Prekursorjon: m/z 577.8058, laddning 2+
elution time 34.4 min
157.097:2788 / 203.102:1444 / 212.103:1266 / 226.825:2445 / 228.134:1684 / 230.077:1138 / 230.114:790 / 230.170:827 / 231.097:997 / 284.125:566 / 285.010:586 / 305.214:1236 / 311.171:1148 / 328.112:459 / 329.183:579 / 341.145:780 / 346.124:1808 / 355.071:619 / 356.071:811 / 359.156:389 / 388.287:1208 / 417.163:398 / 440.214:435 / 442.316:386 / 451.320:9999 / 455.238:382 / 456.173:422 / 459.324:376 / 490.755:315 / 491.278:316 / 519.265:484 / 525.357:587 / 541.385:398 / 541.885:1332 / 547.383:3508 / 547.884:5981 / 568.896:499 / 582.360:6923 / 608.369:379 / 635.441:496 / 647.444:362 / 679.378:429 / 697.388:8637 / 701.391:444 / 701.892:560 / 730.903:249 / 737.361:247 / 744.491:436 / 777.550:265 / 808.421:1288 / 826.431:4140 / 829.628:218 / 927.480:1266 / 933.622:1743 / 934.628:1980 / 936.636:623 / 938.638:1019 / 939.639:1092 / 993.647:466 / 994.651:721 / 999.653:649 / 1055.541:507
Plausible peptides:
#1 VGATEDMK[TMTpro]: almost certain
Mods: a TMTpro tag on K8
Monoisotopic mass: 1153.5974 Da
Error: -0.3 ppm
Matched intensity: 59%
Bond coverage: 7 of 7
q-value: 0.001
From protein: Regulator protein pilR (pilR, Q6MMW0)
Position in protein: 267-274
Precursor neutral mass: 1153.597 Da
Stretches of unproven order: none
Labelled peaks: b2 157.097, internal TE-CO 203.102, internal GAT-H2O 212.103, b3 228.134, internal GAT 230.114, internal TE 231.097, whole tag 305.214, b4-H2O 311.171, internal TED-H2O 328.112, b4 329.183, internal TED 346.124, internal GATE 359.156, internal ATED 417.163, b5-H2O 440.214, y1 451.320, y5-H2O++ 455.238, y6-H2O++ 490.755, y7-H2O++ 519.265, y2 582.360, y3-H2O 679.378, y3 697.388, y4-H2O 808.421, y4 826.431, y5 927.480, y7 1055.541

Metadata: The digest was prepared with trypsin. The mass spectrometer used for acquisition was Orbitrap Fusion Lumos.